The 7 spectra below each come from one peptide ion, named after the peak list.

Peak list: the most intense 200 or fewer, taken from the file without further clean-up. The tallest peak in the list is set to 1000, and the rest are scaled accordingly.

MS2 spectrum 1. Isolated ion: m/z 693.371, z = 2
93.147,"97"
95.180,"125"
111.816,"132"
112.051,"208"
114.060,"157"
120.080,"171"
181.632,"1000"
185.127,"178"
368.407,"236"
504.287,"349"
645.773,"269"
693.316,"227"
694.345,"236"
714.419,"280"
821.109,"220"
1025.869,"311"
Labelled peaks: 504.287 = y4, 714.419 = y6, 185.127 = b2
Leading candidate: IADTGVDPIPLM(+15.99)K
Chance of being right: 90%
Molecular formula: C61H104N14O20S

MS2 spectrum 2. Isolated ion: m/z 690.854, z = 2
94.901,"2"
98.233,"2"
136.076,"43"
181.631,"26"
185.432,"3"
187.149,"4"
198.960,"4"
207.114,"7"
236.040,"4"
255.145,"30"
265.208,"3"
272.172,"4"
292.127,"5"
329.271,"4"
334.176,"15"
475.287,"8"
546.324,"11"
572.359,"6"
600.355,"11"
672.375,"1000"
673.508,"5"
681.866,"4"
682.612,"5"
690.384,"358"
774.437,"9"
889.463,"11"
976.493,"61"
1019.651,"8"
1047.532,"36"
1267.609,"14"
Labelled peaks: 475.287 = y5, 546.324 = y6, 774.437 = y8, 889.463 = y9, 976.493 = y10, 1047.532 = y11, 1267.609 = y13, 334.176 = b3, 136.076 = imm Y
Leading candidate: LGYASDDLAGTGLK
Chance of being right: 90%
Molecular formula: C60H97N15O22

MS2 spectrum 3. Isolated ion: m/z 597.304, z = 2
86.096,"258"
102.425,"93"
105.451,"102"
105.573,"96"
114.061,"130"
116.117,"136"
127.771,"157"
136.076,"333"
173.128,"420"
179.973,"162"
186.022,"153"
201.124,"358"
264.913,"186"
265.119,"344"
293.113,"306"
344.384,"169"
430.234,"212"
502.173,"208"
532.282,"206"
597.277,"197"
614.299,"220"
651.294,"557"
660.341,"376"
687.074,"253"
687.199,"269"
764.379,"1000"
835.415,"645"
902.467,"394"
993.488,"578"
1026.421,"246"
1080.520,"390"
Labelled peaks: 651.294 = y6, 764.379 = y7, 835.415 = y8, 993.488 = y10, 1080.520 = y11, 201.124 = b2, 430.234 = b5, 173.128 = a2, 86.096 = imm L/I
Leading candidate: LSGTALTDNSSK
Chance of being right: 90%
Molecular formula: C48H84N14O21

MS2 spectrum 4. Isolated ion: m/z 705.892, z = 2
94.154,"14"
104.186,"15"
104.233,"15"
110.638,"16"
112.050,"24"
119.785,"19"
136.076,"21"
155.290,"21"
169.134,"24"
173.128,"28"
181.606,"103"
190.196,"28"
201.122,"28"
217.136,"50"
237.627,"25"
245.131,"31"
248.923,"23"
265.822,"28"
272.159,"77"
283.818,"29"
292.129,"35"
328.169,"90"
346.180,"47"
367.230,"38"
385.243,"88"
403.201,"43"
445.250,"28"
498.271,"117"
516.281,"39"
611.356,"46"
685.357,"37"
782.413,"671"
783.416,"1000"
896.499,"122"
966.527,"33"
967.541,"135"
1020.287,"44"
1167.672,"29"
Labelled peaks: 685.357 = y7, 782.413 = y8, 966.527 = y10, 245.131 = b2, 346.180 = b3, 445.250 = b4, 516.281 = b5, 328.169 = b3-H2O, 498.271 = b5-H2O, 611.356 = b6-H2O, 217.136 = a2, 272.159 = int(TVA), 385.243 = int(TVAI), 403.201 = int(MTVA)
Leading candidate: LMTVAIPPQNAAGK
Chance of being right: 90%
Molecular formula: C62H107N17O18S

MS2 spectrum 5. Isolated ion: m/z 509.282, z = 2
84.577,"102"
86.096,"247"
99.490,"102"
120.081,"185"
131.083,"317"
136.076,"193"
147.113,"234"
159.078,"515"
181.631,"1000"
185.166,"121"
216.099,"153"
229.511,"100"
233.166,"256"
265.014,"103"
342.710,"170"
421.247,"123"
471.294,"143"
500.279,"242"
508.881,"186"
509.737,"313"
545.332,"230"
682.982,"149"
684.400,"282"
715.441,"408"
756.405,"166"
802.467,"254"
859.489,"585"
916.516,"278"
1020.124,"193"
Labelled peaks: 147.113 = y1, 545.332 = y5, 715.441 = y7, 802.467 = y8, 859.489 = y9, 916.516 = y10, 159.078 = b2, 216.099 = b3, 421.247 = y9-H2O 2+, 131.083 = a2, 500.279 = parent-H2O 2+, 86.096 = imm L/I
Leading candidate: TGGSGIDALVK
Chance of being right: 99%
Molecular formula: C43H76N12O16

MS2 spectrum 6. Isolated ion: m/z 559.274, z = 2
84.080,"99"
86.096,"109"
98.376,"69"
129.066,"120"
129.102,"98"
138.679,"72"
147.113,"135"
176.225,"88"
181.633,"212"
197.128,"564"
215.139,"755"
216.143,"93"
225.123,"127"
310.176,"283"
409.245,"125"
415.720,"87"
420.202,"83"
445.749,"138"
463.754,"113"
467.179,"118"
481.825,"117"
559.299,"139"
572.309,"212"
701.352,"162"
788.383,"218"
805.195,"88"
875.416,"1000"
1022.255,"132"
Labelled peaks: 147.113 = y1, 310.176 = y2, 409.245 = y3, 572.309 = y4, 701.352 = y5, 788.383 = y6, 875.416 = y7, 129.102 = y1-H2O, 225.123 = b2-H2O, 215.139 = a2, 467.179 = int(SSEY), 84.080 = imm K-NH3, 86.096 = imm L/I, 216.143 = a2 iso1
Leading candidate: EISSEYVYK
Chance of being right: 99%
Molecular formula: C51H76N10O18

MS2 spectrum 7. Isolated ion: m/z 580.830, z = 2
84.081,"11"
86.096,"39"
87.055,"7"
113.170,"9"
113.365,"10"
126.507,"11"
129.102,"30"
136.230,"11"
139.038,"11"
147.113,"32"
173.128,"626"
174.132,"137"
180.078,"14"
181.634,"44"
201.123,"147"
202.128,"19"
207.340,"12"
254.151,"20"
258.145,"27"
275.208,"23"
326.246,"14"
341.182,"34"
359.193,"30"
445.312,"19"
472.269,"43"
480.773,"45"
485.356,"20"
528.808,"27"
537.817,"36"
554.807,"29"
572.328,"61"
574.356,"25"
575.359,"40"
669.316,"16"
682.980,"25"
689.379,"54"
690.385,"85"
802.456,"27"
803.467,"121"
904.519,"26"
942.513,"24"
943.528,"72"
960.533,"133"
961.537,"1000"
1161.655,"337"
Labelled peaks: 147.113 = y1, 275.208 = y2, 445.312 = y4, 574.356 = y5, 689.379 = y6, 802.456 = y7, 960.533 = y9, 480.773 = y9 2+, 201.123 = b2, 258.145 = b3, 359.193 = b4, 472.269 = b5, 129.102 = y1-H2O, 942.513 = y9-H2O, 528.808 = y10-NH3 2+, 341.182 = b4-H2O, 173.128 = a2, 84.081 = imm K-NH3, 86.096 = imm L/I, 174.132 = a2 iso1, 202.128 = b2 iso1
Leading candidate: SIGTIDEGLKK
Chance of being right: 99%
Molecular formula: C50H89N13O18

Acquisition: Protease: trypsin. Instrument of acquisition: LTQ Orbitrap. Multiply charged fragments may be listed at their singly charged m/z, since the data were charge-deconvoluted.